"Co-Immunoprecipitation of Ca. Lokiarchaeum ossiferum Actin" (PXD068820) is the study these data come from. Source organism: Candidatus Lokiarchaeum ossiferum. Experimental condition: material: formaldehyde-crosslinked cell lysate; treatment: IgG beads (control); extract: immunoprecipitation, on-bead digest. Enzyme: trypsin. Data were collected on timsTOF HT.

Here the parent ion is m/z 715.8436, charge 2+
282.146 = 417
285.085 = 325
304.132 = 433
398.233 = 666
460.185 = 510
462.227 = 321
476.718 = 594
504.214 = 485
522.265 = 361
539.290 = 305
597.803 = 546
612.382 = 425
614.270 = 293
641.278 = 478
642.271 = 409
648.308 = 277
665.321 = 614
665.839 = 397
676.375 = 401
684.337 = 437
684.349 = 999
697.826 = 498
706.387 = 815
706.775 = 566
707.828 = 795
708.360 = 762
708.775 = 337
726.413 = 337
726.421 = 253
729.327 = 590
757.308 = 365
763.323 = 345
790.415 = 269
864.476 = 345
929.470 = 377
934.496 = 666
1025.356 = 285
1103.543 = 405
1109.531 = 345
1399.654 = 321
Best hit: TAMEAHNITPM(+15.99)AK - 90%
Molecular formula: C59H99N17O20S2
Monoisotopic mass: 1429.6694 Da
Precursor mass error: +2.3 ppm
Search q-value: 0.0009
Species: Candidatus Lokiarchaeum
Precursor neutral mass: 1429.673 Da
Order taken from the database: A2-M3, E4-A5, I8-K13
Peak assignments: y12²⁺ (665.32) | b9-NH3²⁺ (476.72) | b5 (504.21) | b6 (641.28) | b3 (304.13) | y6 (676.38) | y10-H2O (1109.53) | y7-CH4SO (726.41) | y7 (790.42)